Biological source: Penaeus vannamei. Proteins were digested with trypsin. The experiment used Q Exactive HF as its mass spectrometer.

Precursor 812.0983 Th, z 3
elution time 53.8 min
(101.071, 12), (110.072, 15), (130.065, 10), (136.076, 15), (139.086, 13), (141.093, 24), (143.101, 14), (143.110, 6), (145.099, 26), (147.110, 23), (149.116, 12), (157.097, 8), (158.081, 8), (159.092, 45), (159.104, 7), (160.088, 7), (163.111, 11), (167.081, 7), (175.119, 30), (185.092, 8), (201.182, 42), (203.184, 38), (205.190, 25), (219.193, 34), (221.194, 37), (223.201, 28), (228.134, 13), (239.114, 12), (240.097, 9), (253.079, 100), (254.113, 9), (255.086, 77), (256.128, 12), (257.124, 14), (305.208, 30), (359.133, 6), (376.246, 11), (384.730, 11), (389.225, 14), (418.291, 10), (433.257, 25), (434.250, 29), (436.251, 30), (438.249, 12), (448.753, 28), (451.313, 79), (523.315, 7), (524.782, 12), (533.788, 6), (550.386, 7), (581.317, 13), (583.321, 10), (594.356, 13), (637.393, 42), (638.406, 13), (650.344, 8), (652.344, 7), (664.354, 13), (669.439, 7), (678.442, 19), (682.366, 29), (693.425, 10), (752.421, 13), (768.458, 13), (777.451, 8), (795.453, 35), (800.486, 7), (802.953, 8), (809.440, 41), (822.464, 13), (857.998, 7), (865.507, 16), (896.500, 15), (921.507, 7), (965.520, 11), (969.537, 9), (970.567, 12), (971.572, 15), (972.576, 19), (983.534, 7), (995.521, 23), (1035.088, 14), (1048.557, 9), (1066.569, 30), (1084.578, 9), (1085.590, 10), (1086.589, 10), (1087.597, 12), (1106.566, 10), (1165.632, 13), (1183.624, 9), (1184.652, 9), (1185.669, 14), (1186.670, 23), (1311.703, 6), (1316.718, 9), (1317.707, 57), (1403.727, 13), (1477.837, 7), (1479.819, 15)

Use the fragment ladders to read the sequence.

Precursor at m/z 812.0983 and 3+, hence neutral mass 2433.273 Da.

y-ion series, C-terminus onward, starting at 19.018 (water plus a proton):
y1 451.313: +432.295 = K(+304.21)
y2 637.393: +186.080 = W
y3 752.421: +115.028 = D
y4 809.440: +57.019 = G
y5 995.521: +186.081 = W
From the last y ion to the whole peptide (MH+): 1438.76 = a gap that this step does not resolve

Series: b; read from: N-terminus; start: a proton (1.007):
b1 434.250: +433.243 = E with the terminal +304.21
b2 581.317: +147.067 = F
b3 682.366: +101.049 = T
b4 795.453: +113.087 = L/I
b5 896.500: +101.047 = T
b6 983.534: +87.034 = S
b7 1084.578: +101.044 = T
b9 1311.703: +227.125 = a gap that may be A + R, or L/I + N, or Q + V (this step gives no order)

b 1311.703 plus y 995.521 differs from the neutral mass plus two protons by 128.06 = Q

Putting the steps together: (itraq8)-EFTLTST<227.125>QWGDWK(itraq8). This is not a full sequence. L is written for L/I.

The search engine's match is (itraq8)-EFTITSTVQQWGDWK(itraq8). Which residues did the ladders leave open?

227.125 Da is VQ, whose residues add up to 227.127.
Whole peptide: calculated 2433.279 Da, measured 2433.273.

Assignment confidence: 99%
Assignments:
ion	m/z
immonium Q	101.071
immonium W	159.092
internal WGD	359.133
b1	434.250
y1	451.313
b2	581.317
y2	637.393
b3-18	664.354
b3	682.366
y3	752.421
b4	795.453
y4	809.440
b5	896.500
b6-18	965.520
b6	983.534
y5	995.521
b7-18	1066.569
b7	1084.578
b7+i	1085.590
b7+2i	1086.589
b7+3i	1087.597
b8-18	1165.632
b9	1311.703